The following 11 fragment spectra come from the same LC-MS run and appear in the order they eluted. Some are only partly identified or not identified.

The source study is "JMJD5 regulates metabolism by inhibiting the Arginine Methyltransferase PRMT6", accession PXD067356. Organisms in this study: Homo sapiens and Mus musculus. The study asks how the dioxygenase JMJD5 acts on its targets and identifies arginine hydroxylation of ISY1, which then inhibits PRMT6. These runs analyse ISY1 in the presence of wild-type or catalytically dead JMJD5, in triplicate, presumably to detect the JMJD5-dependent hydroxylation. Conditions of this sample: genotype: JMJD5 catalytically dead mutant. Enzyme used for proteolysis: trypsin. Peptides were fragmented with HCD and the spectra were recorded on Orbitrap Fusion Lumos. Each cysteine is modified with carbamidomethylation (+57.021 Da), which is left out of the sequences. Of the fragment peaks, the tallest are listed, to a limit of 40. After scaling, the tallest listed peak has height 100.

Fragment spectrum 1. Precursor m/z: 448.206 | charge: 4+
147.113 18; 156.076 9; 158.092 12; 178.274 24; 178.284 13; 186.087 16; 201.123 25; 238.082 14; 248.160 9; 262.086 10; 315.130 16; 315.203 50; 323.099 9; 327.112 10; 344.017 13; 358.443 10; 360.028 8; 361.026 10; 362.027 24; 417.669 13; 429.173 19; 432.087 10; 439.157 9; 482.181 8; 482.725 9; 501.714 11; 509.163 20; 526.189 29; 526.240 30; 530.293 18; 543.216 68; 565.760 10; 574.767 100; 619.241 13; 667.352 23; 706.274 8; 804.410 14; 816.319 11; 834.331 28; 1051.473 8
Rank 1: NAENNVPSCHHSQPAK (prob. 0.99)
Matched peaks:
147.113 18 y(1)+; 156.076 9 ?; 158.092 12 a(2)+; 178.274 24 ?; 178.284 13 ?; 186.087 16 b(2)+; 201.123 25 y(2)-NH3+; 238.082 14 ?; 248.160 9 ?; 262.086 10 ?; 315.130 16 b(3)+; 315.203 50 y(3)+; 323.099 9 ?; 327.112 10 ?; 344.017 13 ?; 358.443 10 ?; 360.028 8 ?; 361.026 10 ?; 362.027 24 ?; 417.669 13 ?; 429.173 19 b(4)+; 432.087 10 ?; 439.157 9 ?; 482.181 8 internal PSCH; 482.725 9 y(8)++; 501.714 11 ?; 509.163 20 ?; 526.189 29 b(5)-NH3+; 526.240 30 y(9)++; 530.293 18 y(5)+; 543.216 68 b(5)+; 565.760 10 y(10)-H2O++; 574.767 100 y(10)++; 619.241 13 internal PSCHH; 667.352 23 y(6)+; 706.274 8 internal PSCHHS; 804.410 14 y(7)+; 816.319 11 ?; 834.331 28 ?; 1051.473 8 y(9)+

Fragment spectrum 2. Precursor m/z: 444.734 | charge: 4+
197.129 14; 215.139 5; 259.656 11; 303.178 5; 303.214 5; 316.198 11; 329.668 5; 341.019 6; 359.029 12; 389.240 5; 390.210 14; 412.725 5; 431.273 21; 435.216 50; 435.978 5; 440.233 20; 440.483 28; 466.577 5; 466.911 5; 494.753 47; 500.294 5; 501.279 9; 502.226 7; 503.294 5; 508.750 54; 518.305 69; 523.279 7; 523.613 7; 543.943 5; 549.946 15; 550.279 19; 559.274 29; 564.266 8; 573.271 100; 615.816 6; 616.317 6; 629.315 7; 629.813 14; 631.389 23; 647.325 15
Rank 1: ERTDRPNFELSQRK (prob. 0.99)
Matched peaks:
197.129 14 ?; 215.139 5 ?; 259.656 11 y(4)++; 303.178 5 ?; 303.214 5 y(2)+; 316.198 11 y(5)++; 329.668 5 b(5)++; 341.019 6 ?; 359.029 12 ?; 389.240 5 ?; 390.210 14 ?; 412.725 5 ?; 431.273 21 y(3)+; 435.216 50 b(7)++; 435.978 5 ?; 440.233 20 p-H2O++++; 440.483 28 p-NH3++++; 466.577 5 ?; 466.911 5 ?; 494.753 47 ?; 500.294 5 y(4)-H2O+; 501.279 9 y(4)-NH3+; 502.226 7 b(4)+; 503.294 5 ?; 508.750 54 b(8)++; 518.305 69 y(4)+; 523.279 7 ?; 523.613 7 ?; 543.943 5 b(13)+++; 549.946 15 ?; 550.279 19 ?; 559.274 29 ?; 564.266 8 b(9)-H2O++; 573.271 100 b(9)++; 615.816 6 ?; 616.317 6 ?; 629.315 7 ?; 629.813 14 b(10)++; 631.389 23 y(5)+; 647.325 15 ?

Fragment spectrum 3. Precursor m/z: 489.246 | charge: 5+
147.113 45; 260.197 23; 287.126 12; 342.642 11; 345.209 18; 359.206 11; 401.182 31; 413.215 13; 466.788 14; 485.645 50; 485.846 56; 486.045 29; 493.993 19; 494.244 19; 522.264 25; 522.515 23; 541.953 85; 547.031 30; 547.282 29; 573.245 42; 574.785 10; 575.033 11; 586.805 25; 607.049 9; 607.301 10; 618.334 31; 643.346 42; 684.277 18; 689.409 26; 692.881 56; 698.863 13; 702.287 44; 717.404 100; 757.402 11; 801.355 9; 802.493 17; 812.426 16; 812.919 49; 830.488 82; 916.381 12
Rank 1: QEVLSLRRENSTLDVECHEK (prob. 0.90)
Matched peaks:
147.113 45 y(1)+; 260.197 23 ?; 287.126 12 y(4)++; 342.642 11 y(5)-H2O++; 345.209 18 ?; 359.206 11 ?; 401.182 31 y(6)++; 413.215 13 y(3)+; 466.788 14 ?; 485.645 50 p-H2O^5; 485.846 56 p-NH3^5; 486.045 29 p-NH3^5 isotope; 493.993 19 ?; 494.244 19 ?; 522.264 25 ?; 522.515 23 ?; 541.953 85 ?; 547.031 30 ?; 547.282 29 ?; 573.245 42 y(4)+; 574.785 10 ?; 575.033 11 ?; 586.805 25 ?; 607.049 9 ?; 607.301 10 ?; 618.334 31 ?; 643.346 42 ?; 684.277 18 y(5)-H2O+; 689.409 26 ?; 692.881 56 ?; 698.863 13 b(12)-NH3++; 702.287 44 y(5)+; 717.404 100 ?; 757.402 11 ?; 801.355 9 y(6)+; 802.493 17 ?; 812.426 16 b(14)-H2O++; 812.919 49 b(14)-NH3++; 830.488 82 ?; 916.381 12 y(7)+

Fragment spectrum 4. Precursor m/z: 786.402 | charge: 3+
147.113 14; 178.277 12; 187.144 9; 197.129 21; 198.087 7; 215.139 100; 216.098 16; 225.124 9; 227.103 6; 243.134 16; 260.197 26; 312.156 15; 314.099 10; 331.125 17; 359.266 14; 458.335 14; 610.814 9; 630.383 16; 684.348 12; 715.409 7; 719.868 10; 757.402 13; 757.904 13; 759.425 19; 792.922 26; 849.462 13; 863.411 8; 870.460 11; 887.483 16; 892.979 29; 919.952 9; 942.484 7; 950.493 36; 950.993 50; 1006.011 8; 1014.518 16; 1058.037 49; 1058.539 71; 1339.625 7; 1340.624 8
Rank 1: EISQDSLAARDGNIQEGDVVLK (prob. 0.99)
Matched peaks:
147.113 14 y(1)+; 178.277 12 ?; 187.144 9 ?; 197.129 21 ?; 198.087 7 internal SQ-H2O; 215.139 100 a(2)+; 216.098 16 internal SQ; 225.124 9 b(2)-H2O+; 227.103 6 ?; 243.134 16 b(2)+; 260.197 26 y(2)+; 312.156 15 b(3)-H2O+; 314.099 10 ?; 331.125 17 internal SQD; 359.266 14 y(3)+; 458.335 14 y(4)+; 610.814 9 ?; 630.383 16 y(6)+; 684.348 12 ?; 715.409 7 ?; 719.868 10 ?; 757.402 13 y(14)++; 757.904 13 y(14)++ isotope; 759.425 19 y(7)+; 792.922 26 y(15)++; 849.462 13 y(16)++; 863.411 8 ?; 870.460 11 y(8)-NH3+; 887.483 16 y(8)+; 892.979 29 y(17)++; 919.952 9 ?; 942.484 7 ?; 950.493 36 y(18)++; 950.993 50 y(18)++ isotope; 1006.011 8 y(19)-NH3++; 1014.518 16 y(19)++; 1058.037 49 y(20)++; 1058.539 71 y(20)++ isotope; 1339.625 7 b(13)-H2O+; 1340.624 8 b(13)-H2O+ isotope

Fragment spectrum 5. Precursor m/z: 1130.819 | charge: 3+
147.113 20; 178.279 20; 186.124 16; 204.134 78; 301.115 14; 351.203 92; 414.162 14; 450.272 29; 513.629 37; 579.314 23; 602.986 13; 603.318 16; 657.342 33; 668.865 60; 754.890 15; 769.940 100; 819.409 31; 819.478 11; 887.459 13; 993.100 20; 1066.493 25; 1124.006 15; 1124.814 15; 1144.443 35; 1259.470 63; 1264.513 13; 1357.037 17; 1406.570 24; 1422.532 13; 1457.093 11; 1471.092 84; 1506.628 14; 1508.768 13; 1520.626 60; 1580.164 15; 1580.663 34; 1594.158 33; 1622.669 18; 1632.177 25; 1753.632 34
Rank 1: (+42.01)-AGQDAGCGRGGDDYSEDEGDSSVSRAAVEVFGK (prob. 0.90)
Matched peaks:
147.113 20 y(1)+; 178.279 20 ?; 186.124 16 y(2)-H2O+; 204.134 78 y(2)+; 301.115 14 internal GQD; 351.203 92 y(3)+; 414.162 14 b(4)+; 450.272 29 y(4)+; 513.629 37 ?; 579.314 23 y(5)+; 602.986 13 ?; 603.318 16 ?; 657.342 33 ?; 668.865 60 y(13)++; 754.890 15 y(15)++; 769.940 100 ?; 819.409 31 y(16)++; 819.478 11 ?; 887.459 13 ?; 993.100 20 ?; 1066.493 25 y(20)++; 1124.006 15 y(21)++; 1124.814 15 p-H2O+++; 1144.443 35 b(12)+; 1259.470 63 b(13)+; 1264.513 13 ?; 1357.037 17 b(27)++; 1406.570 24 b(28)++; 1422.532 13 b(14)+; 1457.093 11 ?; 1471.092 84 b(29)++; 1506.628 14 ?; 1508.768 13 y(15)+; 1520.626 60 b(30)++; 1580.164 15 ?; 1580.663 34 ?; 1594.158 33 b(31)++; 1622.669 18 b(32)++; 1632.177 25 ?; 1753.632 34 b(17)+

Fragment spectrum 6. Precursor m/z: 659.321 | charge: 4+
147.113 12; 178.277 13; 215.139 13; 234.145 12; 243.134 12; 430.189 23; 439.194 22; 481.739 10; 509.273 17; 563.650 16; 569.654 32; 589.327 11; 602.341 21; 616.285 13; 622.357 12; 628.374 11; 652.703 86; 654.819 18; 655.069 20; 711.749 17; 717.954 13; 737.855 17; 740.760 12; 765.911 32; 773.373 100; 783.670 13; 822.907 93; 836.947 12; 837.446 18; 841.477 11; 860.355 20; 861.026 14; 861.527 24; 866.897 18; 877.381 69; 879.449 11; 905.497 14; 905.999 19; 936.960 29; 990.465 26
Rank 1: QSRNFEDIVAERYGSMEIFQSK (prob. 0.90)
Matched peaks:
147.113 12 y(1)+; 178.277 13 ?; 215.139 13 internal EI-CO; 234.145 12 y(2)+; 243.134 12 internal EI; 430.189 23 b(7)-H2O++; 439.194 22 b(7)++; 481.739 10 ?; 509.273 17 y(4)+; 563.650 16 ?; 569.654 32 ?; 589.327 11 ?; 602.341 21 ?; 616.285 13 b(5)-NH3+; 622.357 12 y(5)+; 628.374 11 ?; 652.703 86 ?; 654.819 18 p-H2O++++; 655.069 20 p-NH3++++; 711.749 17 ?; 717.954 13 ?; 737.855 17 y(12)++; 740.760 12 ?; 765.911 32 ?; 773.373 100 y(13)++; 783.670 13 ?; 822.907 93 y(14)++; 836.947 12 ?; 837.446 18 ?; 841.477 11 ?; 860.355 20 b(7)-NH3+; 861.026 14 ?; 861.527 24 ?; 866.897 18 ?; 877.381 69 b(7)+; 879.449 11 y(15)++; 905.497 14 ?; 905.999 19 ?; 936.960 29 y(16)++; 990.465 26 b(8)+

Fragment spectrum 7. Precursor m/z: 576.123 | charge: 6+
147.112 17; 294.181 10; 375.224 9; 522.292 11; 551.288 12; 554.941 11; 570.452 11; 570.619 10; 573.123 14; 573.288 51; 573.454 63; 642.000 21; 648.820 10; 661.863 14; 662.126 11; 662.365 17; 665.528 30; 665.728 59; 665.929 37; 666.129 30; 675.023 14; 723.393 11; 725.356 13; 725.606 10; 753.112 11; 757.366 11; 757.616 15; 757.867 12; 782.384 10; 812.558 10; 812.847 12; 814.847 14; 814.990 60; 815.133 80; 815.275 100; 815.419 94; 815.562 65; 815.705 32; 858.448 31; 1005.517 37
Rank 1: KPTVEGFTHDWMVFVRGPEHSNIQHFVEK (prob. 0.60)
Matched peaks:
147.112 17 y(1)+; 294.181 10 ?; 375.224 9 y(3)+; 522.292 11 y(4)+; 551.288 12 y(9)++; 554.941 11 ?; 570.452 11 ?; 570.619 10 ?; 573.123 14 p-H2O^6; 573.288 51 p-NH3^6; 573.454 63 p-NH3^6 isotope; 642.000 21 y(16)+++; 648.820 10 ?; 661.863 14 ?; 662.126 11 ?; 662.365 17 ?; 665.528 30 ?; 665.728 59 ?; 665.929 37 ?; 666.129 30 ?; 675.023 14 y(17)+++; 723.393 11 ?; 725.356 13 ?; 725.606 10 ?; 753.112 11 ?; 757.366 11 ?; 757.616 15 ?; 757.867 12 ?; 782.384 10 ?; 812.558 10 ?; 812.847 12 ?; 814.847 14 ?; 814.990 60 ?; 815.133 80 ?; 815.275 100 ?; 815.419 94 ?; 815.562 65 ?; 815.705 32 ?; 858.448 31 ?; 1005.517 37 ?

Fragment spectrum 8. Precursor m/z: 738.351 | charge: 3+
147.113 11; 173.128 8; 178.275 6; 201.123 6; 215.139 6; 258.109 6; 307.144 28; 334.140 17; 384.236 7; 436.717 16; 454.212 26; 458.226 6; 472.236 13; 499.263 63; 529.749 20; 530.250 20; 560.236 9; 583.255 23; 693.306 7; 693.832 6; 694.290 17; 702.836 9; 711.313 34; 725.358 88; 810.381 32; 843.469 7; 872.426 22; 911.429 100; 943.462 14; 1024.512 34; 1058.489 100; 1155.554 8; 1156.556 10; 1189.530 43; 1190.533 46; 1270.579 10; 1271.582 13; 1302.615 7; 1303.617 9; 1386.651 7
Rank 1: RQVDPEFADMITVQEFCK (prob. 0.99)
Matched peaks:
147.113 11 y(1)+; 173.128 8 internal TV-CO; 178.275 6 ?; 201.123 6 internal TV; 215.139 6 internal IT; 258.109 6 internal QE; 307.144 28 y(2)+; 334.140 17 internal FAD; 384.236 7 b(3)+; 436.717 16 b(7)++; 454.212 26 y(3)+; 458.226 6 internal TVQE; 472.236 13 b(8)++; 499.263 63 b(4)+; 529.749 20 b(9)++; 530.250 20 b(9)++ isotope; 560.236 9 internal PEFAD; 583.255 23 y(4)+; 693.306 7 y(5)-H2O+; 693.832 6 ?; 694.290 17 y(5)-NH3+; 702.836 9 ?; 711.313 34 y(5)+; 725.358 88 b(6)+; 810.381 32 y(6)+; 843.469 7 ?; 872.426 22 b(7)+; 911.429 100 y(7)+; 943.462 14 b(8)+; 1024.512 34 y(8)+; 1058.489 100 b(9)+; 1155.554 8 y(9)+; 1156.556 10 y(9)+ isotope; 1189.530 43 b(10)+; 1190.533 46 b(10)+ isotope; 1270.579 10 y(10)+; 1271.582 13 y(10)+ isotope; 1302.615 7 b(11)+; 1303.617 9 b(11)+ isotope; 1386.651 7 ?

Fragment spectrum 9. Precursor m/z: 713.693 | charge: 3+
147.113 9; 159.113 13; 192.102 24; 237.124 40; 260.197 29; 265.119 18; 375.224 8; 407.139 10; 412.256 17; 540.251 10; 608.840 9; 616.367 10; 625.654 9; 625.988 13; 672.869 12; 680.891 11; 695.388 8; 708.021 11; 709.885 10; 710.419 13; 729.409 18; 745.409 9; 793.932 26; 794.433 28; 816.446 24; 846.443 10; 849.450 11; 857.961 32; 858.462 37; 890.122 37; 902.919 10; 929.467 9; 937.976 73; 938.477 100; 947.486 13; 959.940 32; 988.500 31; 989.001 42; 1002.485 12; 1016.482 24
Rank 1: YTCQELQRLMAEIQDLK (prob. 0.99)
Matched peaks:
147.113 9 y(1)+; 159.113 13 ?; 192.102 24 ?; 237.124 40 a(2)+; 260.197 29 y(2)+; 265.119 18 b(2)+; 375.224 8 y(3)+; 407.139 10 b(3)-H2O+; 412.256 17 ?; 540.251 10 b(8)++; 608.840 9 y(10)++; 616.367 10 y(5)+; 625.654 9 y(15)+++; 625.988 13 y(15)+++ isotope; 672.869 12 y(11)++; 680.891 11 ?; 695.388 8 ?; 708.021 11 p-NH3+++; 709.885 10 ?; 710.419 13 ?; 729.409 18 y(12)++; 745.409 9 y(6)+; 793.932 26 y(13)++; 794.433 28 y(13)++ isotope; 816.446 24 y(7)+; 846.443 10 ?; 849.450 11 y(14)-NH3++; 857.961 32 y(14)++; 858.462 37 y(14)++ isotope; 890.122 37 ?; 902.919 10 ?; 929.467 9 ?; 937.976 73 y(15)++; 938.477 100 y(15)++ isotope; 947.486 13 y(8)+; 959.940 32 ?; 988.500 31 y(16)++; 989.001 42 y(16)++ isotope; 1002.485 12 ?; 1016.482 24 ?

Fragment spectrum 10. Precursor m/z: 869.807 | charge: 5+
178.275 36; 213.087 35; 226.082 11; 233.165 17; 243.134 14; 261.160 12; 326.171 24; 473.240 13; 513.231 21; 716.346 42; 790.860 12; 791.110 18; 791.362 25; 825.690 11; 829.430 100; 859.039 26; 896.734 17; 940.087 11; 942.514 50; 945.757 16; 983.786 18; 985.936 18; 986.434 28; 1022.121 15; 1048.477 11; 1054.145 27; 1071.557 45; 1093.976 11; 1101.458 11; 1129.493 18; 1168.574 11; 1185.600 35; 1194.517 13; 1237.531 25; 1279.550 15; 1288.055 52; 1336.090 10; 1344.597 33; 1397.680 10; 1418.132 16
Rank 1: KLSEEEILENPDLFLTSEATDYGRQLHDDYFYHDEL (prob. 0.90)
Matched peaks:
178.275 36 ?; 213.087 35 internal PD; 226.082 11 ?; 233.165 17 internal LF-CO; 243.134 14 y(2)-H2O+; 261.160 12 internal LF; 326.171 24 internal PDL; 473.240 13 internal PDLF; 513.231 21 y(4)+; 716.346 42 b(6)+; 790.860 12 ?; 791.110 18 ?; 791.362 25 ?; 825.690 11 ?; 829.430 100 b(7)+; 859.039 26 y(21)+++; 896.734 17 y(22)+++; 940.087 11 ?; 942.514 50 b(8)+; 945.757 16 y(23)+++; 983.786 18 ?; 985.936 18 y(15)++; 986.434 28 y(7)+; 1022.121 15 ?; 1048.477 11 ?; 1054.145 27 y(26)+++; 1071.557 45 b(9)+; 1093.976 11 y(17)++; 1101.458 11 y(8)+; 1129.493 18 y(18)++; 1168.574 11 b(10)-NH3+; 1185.600 35 b(10)+; 1194.517 13 ?; 1237.531 25 y(20)++; 1279.550 15 y(21)-NH3++; 1288.055 52 y(21)++; 1336.090 10 y(22)-NH3++; 1344.597 33 y(22)++; 1397.680 10 b(12)+; 1418.132 16 y(23)++

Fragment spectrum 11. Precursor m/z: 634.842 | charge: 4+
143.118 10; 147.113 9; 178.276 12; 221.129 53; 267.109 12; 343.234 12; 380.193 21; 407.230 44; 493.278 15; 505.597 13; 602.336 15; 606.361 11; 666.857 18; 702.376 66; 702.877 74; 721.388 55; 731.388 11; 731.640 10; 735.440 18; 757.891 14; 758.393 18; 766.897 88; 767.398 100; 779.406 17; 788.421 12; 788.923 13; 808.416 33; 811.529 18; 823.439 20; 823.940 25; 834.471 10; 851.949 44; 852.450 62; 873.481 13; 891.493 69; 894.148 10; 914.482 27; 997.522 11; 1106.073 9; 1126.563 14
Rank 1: EHLLLDLGLEAEYRIQVHPYK (prob. 0.98)
Matched peaks:
143.118 10 ?; 147.113 9 y(1)+; 178.276 12 ?; 221.129 53 ?; 267.109 12 b(2)+; 343.234 12 ?; 380.193 21 b(3)+; 407.230 44 y(3)+; 493.278 15 b(4)+; 505.597 13 ?; 602.336 15 y(9)++; 606.361 11 b(5)+; 666.857 18 y(10)++; 702.376 66 y(11)++; 702.877 74 y(11)++ isotope; 721.388 55 b(6)+; 731.388 11 ?; 731.640 10 ?; 735.440 18 ?; 757.891 14 y(12)-H2O++; 758.393 18 y(12)-H2O++ isotope; 766.897 88 y(12)++; 767.398 100 y(12)++ isotope; 779.406 17 ?; 788.421 12 ?; 788.923 13 ?; 808.416 33 ?; 811.529 18 ?; 823.439 20 y(13)++; 823.940 25 y(13)++ isotope; 834.471 10 b(7)+; 851.949 44 y(14)++; 852.450 62 y(14)++ isotope; 873.481 13 b(8)-H2O+; 891.493 69 b(8)+; 894.148 10 ?; 914.482 27 ?; 997.522 11 ?; 1106.073 9 ?; 1126.563 14 ?